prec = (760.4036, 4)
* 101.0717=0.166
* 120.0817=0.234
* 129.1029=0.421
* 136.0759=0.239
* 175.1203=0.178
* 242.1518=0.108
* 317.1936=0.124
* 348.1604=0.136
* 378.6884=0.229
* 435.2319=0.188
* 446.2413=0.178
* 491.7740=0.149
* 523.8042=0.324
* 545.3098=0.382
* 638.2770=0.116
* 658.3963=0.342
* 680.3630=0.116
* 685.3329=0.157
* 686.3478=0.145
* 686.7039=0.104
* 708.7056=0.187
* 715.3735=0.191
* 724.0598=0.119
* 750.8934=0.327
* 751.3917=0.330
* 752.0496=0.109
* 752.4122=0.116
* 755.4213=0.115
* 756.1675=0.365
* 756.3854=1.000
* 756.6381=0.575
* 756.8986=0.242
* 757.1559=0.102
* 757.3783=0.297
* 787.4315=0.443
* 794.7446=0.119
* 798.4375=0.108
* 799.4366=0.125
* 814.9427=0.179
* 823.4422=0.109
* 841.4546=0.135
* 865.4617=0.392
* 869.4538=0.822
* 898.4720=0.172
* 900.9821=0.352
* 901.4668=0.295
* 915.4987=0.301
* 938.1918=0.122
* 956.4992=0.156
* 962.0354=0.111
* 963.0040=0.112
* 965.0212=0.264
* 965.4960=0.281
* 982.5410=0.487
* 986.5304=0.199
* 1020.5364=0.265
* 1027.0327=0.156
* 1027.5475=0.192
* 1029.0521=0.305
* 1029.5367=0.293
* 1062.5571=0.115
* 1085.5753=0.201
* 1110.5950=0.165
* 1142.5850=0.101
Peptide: AREEAQAIIQQATKAGEEKAQEIVEAAR (near certain, 99%)
Chemical formula: C127H216N40O46; Calculated mass: 3037.5792 Da; Mass error: +2.0 ppm; Intensity explained: 58%; Cleavages seen: 20 of 27; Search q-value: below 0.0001; Protein: ATP synthase subunit b (atpF, A0A1M6HP03); Stretches of unproven order: A1-Q6, G16-E17
What each peak is:
* 101.0717=0.166 [imm Q]
* 120.0817=0.234 [unassigned]
* 129.1029=0.421 [unassigned]
* 136.0759=0.239 [unassigned]
* 175.1203=0.178 [y1]
* 242.1518=0.108 [internal IQ]
* 317.1936=0.124 [y3]
* 348.1604=0.136 [unassigned]
* 378.6884=0.229 [b7²⁺]
* 435.2319=0.188 [b8²⁺]
* 446.2413=0.178 [y4]
* 491.7740=0.149 [b9²⁺]
* 523.8042=0.324 [unassigned]
* 545.3098=0.382 [y5]
* 638.2770=0.116 [unassigned]
* 658.3963=0.342 [y6]
* 680.3630=0.116 [unassigned]
* 685.3329=0.157 [b6]
* 686.3478=0.145 [unassigned]
* 686.7039=0.104 [unassigned]
* 708.7056=0.187 [b20³⁺]
* 715.3735=0.191 [y13²⁺]
* 724.0598=0.119 [y20³⁺]
* 750.8934=0.327 [y14²⁺]
* 751.3917=0.330 [b21³⁺]
* 752.0496=0.109 [unassigned]
* 752.4122=0.116 [unassigned]
* 755.4213=0.115 [unassigned]
* 756.1675=0.365 [unassigned]
* 756.3854=1.000 [unassigned]
* 756.6381=0.575 [unassigned]
* 756.8986=0.242 [unassigned]
* 757.1559=0.102 [unassigned]
* 757.3783=0.297 [unassigned]
* 787.4315=0.443 [y7]
* 794.7446=0.119 [unassigned]
* 798.4375=0.108 [unassigned]
* 799.4366=0.125 [unassigned]
* 814.9427=0.179 [y15²⁺]
* 823.4422=0.109 [unassigned]
* 841.4546=0.135 [a8]
* 865.4617=0.392 [y16²⁺]
* 869.4538=0.822 [b8]
* 898.4720=0.172 [b17²⁺]
* 900.9821=0.352 [y17²⁺]
* 901.4668=0.295 [unassigned]
* 915.4987=0.301 [y8]
* 938.1918=0.122 [unassigned]
* 956.4992=0.156 [y18-NH3²⁺]
* 962.0354=0.111 [unassigned]
* 963.0040=0.112 [b18²⁺]
* 965.0212=0.264 [y18²⁺]
* 965.4960=0.281 [b9-NH3]
* 982.5410=0.487 [b9]
* 986.5304=0.199 [y9]
* 1020.5364=0.265 [y19-NH3²⁺]
* 1027.0327=0.156 [b19²⁺]
* 1027.5475=0.192 [unassigned]
* 1029.0521=0.305 [y19²⁺]
* 1029.5367=0.293 [unassigned]
* 1062.5571=0.115 [b20²⁺]
* 1085.5753=0.201 [y20²⁺]
* 1110.5950=0.165 [b10]
* 1142.5850=0.101 [unassigned]

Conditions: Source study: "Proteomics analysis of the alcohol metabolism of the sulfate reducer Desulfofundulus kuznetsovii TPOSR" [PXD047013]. Species of origin: Desulfofundulus sp. TPOSR. The sample: strain: TPOSR (DSM 110707); genome: GCF_011393055.1; material: cells; treatment: lactate (20 mM) as electron donor; time: mid-exponential phase. Digested with trypsin. MS instrument: Orbitrap Exploris 480 | fragmentation: HCD.